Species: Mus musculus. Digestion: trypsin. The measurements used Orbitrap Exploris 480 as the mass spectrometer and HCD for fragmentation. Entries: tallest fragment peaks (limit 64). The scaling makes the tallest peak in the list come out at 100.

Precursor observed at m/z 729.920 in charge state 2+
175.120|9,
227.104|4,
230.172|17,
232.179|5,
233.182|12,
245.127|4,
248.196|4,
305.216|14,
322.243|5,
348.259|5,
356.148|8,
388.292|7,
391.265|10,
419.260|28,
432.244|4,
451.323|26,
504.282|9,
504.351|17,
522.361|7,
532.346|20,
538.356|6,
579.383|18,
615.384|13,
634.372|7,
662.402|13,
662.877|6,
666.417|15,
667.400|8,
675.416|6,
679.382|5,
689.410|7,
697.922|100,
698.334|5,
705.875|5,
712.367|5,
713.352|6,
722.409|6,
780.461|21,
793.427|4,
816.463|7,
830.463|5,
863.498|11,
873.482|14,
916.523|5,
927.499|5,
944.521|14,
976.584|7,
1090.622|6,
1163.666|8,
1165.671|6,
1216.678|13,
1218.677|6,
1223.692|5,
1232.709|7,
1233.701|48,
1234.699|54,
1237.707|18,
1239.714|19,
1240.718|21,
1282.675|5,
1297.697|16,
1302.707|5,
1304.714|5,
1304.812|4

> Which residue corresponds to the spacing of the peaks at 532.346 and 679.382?
They sit 147.036 apart, and that matches methionine (M) with oxidation (residue mass 147.035).

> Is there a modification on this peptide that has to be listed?
Affirmative: a TMTpro tag on the N-terminus, oxidation on M3 and a TMTpro tag on K8.

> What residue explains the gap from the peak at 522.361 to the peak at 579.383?
The distance between the peaks is 57.022, which fits the residue mass of glycine (G), 57.021.

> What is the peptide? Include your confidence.
- [+304.2071]-NLM[+15.9949]NSGAK[+304.2071] (confidence 99%)

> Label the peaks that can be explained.
305.216 cleaved tag, 391.265 a1, 419.260 b1, 451.323 y1, 504.351 a2, 522.361 y2, 532.346 b2, 579.383 y3, 615.384 b3-64, 666.417 y4, 679.382 b3, 697.922 prec-64(2+), 780.461 y5, 793.427 b4, 816.463 b5-64, 863.498 y6-64, 873.482 b6-64, 927.499 y6, 944.521 b7-64, 976.584 y7-64